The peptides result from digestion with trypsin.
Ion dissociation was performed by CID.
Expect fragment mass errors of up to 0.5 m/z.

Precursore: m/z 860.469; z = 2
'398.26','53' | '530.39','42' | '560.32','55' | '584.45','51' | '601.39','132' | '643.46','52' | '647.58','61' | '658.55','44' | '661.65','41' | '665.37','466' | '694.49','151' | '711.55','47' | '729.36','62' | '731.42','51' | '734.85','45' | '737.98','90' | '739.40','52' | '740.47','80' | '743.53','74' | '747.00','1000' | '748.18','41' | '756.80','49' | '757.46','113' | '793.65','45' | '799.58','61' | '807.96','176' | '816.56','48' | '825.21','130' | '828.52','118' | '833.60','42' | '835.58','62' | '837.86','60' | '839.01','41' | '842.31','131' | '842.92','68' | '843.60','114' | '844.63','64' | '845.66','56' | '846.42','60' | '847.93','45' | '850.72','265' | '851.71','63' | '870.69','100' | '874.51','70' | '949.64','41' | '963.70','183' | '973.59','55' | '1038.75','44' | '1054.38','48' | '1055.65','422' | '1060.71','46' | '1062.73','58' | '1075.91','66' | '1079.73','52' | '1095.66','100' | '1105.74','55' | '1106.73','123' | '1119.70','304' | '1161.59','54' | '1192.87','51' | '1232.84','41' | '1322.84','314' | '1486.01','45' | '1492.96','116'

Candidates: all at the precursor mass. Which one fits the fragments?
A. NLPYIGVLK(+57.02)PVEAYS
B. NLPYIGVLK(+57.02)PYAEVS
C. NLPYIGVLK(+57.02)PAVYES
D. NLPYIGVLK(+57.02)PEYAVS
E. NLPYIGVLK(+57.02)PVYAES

Final answer: C, NLPYIGVLK(+57.02)PAVYES. How many b and y ions does each candidate match? 15 for A, 15 for B, 20 for C, 15 for D and 17 for E.

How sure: 0.90
Assigned peaks: {"398.26": "y_3", "665.37": "y_6", "963.70": "y_8", "1062.73": "y_9", "1119.70": "y_10", "1232.84": "y_11", "1492.96": "y_13", "747.00": "y_13^2", "601.39": "b_5", "658.55": "b_6", "757.46": "b_7", "870.69": "b_8", "1055.65": "b_9", "1322.84": "b_12", "1486.01": "b_13", "807.96": "b_14^2", "737.98": "y_13-H2O^2", "584.45": "b_5-NH3", "739.40": "b_7-H2O", "740.47": "b_7-NH3", "1038.75": "b_9-NH3"}